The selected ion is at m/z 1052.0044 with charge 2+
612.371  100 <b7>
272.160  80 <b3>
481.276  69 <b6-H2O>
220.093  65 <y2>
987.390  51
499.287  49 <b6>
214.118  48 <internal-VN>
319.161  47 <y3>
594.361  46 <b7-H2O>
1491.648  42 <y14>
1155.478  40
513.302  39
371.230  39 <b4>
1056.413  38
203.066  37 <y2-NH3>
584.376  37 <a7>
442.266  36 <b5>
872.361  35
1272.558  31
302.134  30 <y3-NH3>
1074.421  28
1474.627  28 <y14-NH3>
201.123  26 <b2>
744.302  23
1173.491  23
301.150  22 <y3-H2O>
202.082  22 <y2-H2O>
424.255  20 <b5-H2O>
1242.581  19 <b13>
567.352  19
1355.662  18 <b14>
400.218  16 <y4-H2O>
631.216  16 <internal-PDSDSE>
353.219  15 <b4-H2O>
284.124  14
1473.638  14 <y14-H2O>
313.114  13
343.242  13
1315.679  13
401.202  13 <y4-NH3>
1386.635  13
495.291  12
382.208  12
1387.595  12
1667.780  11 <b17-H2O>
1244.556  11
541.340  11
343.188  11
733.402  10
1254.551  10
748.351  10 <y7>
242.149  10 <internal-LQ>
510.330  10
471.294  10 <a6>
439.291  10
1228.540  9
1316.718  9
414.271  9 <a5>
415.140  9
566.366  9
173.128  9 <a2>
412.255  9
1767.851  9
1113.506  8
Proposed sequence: SLAVAGLPDSDSELQDSVVNS
Probability correct: 99%
Theoretical neutral mass: 2102.0015 Da
Precursor mass error: -3.5 ppm
Share of listed intensity explained: 64%
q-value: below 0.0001
Order not fixed by the main ion series: S1-L2, P8-E13, Q15-V18, N20-S21

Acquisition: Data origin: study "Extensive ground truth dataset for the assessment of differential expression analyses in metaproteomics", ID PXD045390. Enzyme used for proteolysis: trypsin. Spectra were recorded on Orbitrap Exploris 480 using HCD fragmentation.